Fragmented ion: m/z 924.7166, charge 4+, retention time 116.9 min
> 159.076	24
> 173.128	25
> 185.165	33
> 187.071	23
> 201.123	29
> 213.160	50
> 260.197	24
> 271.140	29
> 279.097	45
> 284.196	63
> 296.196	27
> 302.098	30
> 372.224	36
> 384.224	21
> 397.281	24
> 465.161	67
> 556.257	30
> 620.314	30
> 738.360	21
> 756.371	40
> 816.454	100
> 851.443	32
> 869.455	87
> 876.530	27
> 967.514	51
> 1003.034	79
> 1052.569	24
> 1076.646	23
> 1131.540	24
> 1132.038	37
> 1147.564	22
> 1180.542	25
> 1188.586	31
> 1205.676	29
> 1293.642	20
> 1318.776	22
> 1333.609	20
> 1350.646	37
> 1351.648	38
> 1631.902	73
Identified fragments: 159.076 [int AS], 173.128 [a2+], 187.071 [int DA], 201.123 [b2+], 260.197 [y2+], 279.097 [int YD], 296.196 [b3-H2O+], 302.098 [int DAD], 465.161 [int YDAD], 556.257 [int PSELE], 738.360 [b8-H2O+], 756.371 [b8+], 816.454 [y14++], 851.443 [b9-H2O+], 869.455 [b9+], 876.530 [y7+], 967.514 [y17++], 1003.034 [y18++], 1052.569 [y19++], 1076.646 [y9+], 1318.776 [y11+], 1333.609 [b13+], 1631.902 [y14+]
Proposed peptides: {"VTIGC[+57.0215]GPAIYDADASTVASSQPSELETVKNNFLIK": "90%"}
PTMs: carbamidomethylation on C5 | Monoisotopic mass: 3694.8400 Da | Share of listed intensity explained: 63%

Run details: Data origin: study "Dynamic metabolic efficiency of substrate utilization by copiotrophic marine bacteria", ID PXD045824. The study's record names Alteromonas macleodii and Ruegeria pomeroyi DSS-3. Recorded for this sample: strain: DSS-3; material: cells; medium: acetate. The digest was prepared with trypsin. Acquired on Orbitrap Fusion.